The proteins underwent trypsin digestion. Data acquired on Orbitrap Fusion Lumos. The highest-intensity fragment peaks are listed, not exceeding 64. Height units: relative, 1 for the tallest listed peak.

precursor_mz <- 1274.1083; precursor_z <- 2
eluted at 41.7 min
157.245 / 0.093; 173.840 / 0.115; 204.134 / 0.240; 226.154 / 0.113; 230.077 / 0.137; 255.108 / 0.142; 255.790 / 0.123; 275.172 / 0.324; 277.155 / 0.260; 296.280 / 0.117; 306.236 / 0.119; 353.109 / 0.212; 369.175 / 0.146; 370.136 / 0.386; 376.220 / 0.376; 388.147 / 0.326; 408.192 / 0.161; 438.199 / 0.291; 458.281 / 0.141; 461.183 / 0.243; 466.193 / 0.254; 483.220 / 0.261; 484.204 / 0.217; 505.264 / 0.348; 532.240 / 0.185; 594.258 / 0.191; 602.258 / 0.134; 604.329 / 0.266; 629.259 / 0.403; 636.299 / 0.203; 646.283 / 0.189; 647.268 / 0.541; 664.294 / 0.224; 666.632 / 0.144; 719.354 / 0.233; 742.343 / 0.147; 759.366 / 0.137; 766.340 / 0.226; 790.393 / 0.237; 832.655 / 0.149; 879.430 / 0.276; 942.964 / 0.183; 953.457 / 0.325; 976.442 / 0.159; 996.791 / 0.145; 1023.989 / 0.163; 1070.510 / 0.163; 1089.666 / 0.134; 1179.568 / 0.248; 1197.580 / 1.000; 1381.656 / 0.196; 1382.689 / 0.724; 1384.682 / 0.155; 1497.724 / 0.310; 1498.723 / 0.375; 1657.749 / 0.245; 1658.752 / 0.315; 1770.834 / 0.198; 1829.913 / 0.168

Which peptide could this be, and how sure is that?
DNGTLYILC[Carbamidomethyl]N[Deamidated]GKPFYADVETAGK (0.99)

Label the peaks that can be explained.
204.134,y2
226.154,internal KP
230.077,b2
275.172,y3
277.155,internal LY
370.136,b4-18
376.220,y4
388.147,b4
408.192,internal PFY
461.183,internal C[Carbamidomethyl]N[Deamidated]GK
483.220,b5-18
484.204,b5-17
505.264,y5
594.258,internal PFYAD
604.329,y6
636.299,a6
646.283,b6-18
647.268,b6-17
664.294,b6
719.354,y7
759.366,b7-18
790.393,y8
953.457,y9
1023.989,y18^2+
1179.568,y11-18
1197.580,y11
1382.689,y13
1497.724,y14
1498.723,y14 13C
1657.749,y15
1658.752,y15 13C
1770.834,y16

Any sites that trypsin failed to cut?
No missed sites.

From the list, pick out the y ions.
y2, y3, y4, y5, y6, y7, y8, y9, y11, y13, y14, y15, y16 and y18.